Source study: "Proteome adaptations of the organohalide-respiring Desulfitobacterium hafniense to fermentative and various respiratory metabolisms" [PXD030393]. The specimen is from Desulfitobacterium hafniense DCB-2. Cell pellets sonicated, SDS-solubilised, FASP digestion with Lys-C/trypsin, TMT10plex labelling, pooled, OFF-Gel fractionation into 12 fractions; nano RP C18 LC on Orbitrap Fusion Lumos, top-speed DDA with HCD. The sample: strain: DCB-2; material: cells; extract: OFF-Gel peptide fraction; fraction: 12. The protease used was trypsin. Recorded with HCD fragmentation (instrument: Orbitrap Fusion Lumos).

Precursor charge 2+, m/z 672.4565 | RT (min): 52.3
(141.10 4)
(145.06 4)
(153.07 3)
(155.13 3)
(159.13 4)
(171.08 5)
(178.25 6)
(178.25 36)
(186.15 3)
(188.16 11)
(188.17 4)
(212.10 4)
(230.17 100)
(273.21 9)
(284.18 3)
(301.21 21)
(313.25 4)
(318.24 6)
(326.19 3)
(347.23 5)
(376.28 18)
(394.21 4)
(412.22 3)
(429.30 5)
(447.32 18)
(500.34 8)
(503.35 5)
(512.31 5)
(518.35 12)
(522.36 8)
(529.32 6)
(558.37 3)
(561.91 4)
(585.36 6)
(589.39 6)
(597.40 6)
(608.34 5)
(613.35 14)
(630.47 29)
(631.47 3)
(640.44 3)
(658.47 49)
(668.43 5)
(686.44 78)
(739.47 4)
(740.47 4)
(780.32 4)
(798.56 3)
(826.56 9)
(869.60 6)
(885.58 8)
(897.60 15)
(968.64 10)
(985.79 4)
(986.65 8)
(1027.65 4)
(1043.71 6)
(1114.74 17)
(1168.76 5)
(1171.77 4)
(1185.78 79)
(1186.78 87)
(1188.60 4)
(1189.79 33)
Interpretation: (+229.16)-AK(+229.16)PAAAK(+229.16) (0.99)
Formula: C53[13C]12H113N12[15N]3O14
Calculated mass: 1342.8905 Da
Precursor mass error: +5.9 ppm
Protein's organism: Desulfitobacterium hafniense
Order not fixed by the main ion series: none
Peak identities: 230.17 (tag ion) | 686.44 (y_5+) | 658.47 (b_2+) | 630.47 (a_2+) | 301.21 (b_1+) | 376.28 (y_1+) | 447.32 (y_2+) | 897.60 (b_5+) | 518.35 (y_3+) | 968.64 (b_6+) | 273.21 (a_1+) | 826.56 (b_4+) | 522.36 (y_6++) | 500.34 (y_3-H2O+) | 597.40 (internal K(+229.16)PAA) | 1043.71 (y_6+) | 869.60 (a_5+) | 589.39 (y_4+) | 429.30 (y_2-H2O+) | 798.56 (a_4+)